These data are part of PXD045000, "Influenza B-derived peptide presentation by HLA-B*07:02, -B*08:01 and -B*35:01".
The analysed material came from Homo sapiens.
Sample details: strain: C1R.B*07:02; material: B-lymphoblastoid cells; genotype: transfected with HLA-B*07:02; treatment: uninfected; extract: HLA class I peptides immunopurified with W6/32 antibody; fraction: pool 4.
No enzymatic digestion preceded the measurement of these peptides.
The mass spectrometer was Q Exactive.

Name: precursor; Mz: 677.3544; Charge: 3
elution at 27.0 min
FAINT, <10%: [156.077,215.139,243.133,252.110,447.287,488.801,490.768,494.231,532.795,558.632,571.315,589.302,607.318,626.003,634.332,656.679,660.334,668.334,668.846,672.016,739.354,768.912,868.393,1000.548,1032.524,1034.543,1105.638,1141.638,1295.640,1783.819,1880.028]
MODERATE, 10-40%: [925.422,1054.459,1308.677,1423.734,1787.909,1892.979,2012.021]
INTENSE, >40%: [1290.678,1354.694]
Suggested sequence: LENHIKKLEGETYRYH [99%]
Elemental formula: C91H140N26O27 | Share of listed intensity explained: 29% | Cleavages seen: 10 of 15 | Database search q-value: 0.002 | Protein match: Intermembrane lipid transfer protein VPS13C (VPS13C, Q709C8) | Position in protein: 3620-3635 | Protein's organism: Homo sapiens | Observed mass: 2029.041 Da
What each peak is:
156.077 y_1
739.354 y_5
868.393 y_6
925.422 y_7
1054.459 y_8
1295.640 y_10
1423.734 y_11
768.912 y_12++
558.632 y_13+++
1787.909 y_14
243.133 b_2
494.231 b_4
607.318 b_5
488.801 b_8++
1105.638 b_9
589.302 b_5-H2O
215.139 a_2